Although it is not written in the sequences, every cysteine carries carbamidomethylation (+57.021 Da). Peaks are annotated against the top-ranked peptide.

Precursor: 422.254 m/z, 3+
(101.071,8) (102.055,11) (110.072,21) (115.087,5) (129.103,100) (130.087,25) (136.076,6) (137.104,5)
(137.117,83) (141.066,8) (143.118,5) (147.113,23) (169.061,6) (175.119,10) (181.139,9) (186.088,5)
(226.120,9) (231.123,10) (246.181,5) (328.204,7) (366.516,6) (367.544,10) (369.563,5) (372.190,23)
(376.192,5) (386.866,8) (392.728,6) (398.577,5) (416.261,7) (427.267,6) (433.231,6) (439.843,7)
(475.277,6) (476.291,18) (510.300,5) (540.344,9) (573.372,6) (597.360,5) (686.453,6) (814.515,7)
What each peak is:
101.071 Q immonium
110.072 H immonium
129.103 y1-H2O
130.087 y1-NH3
147.113 y1
169.061 b2-NH3
186.088 b2
246.181 y2
398.577 y10³⁺
427.267 y4-H2O
433.231 b4-H2O
476.291 y8²⁺
540.344 y9²⁺
573.372 y5
597.360 y10²⁺
686.453 y6
814.515 y7
Interpretation: ANKHQIKQAVK
Certainty: 0.99
Also possible: none
Elemental formula: C55H97N19O15
Theoretical neutral mass: 1263.7412 Da
Backbone bonds with an ion: 8 of 10
Species: Homo sapiens

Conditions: The origin of the sample is Homo sapiens. Sample details: material: cell lysate; method: SILAC, Q Exactive; silac pair: MCF-10A vs MCF-7. enzyme=trypsin. Fragmentation: HCD.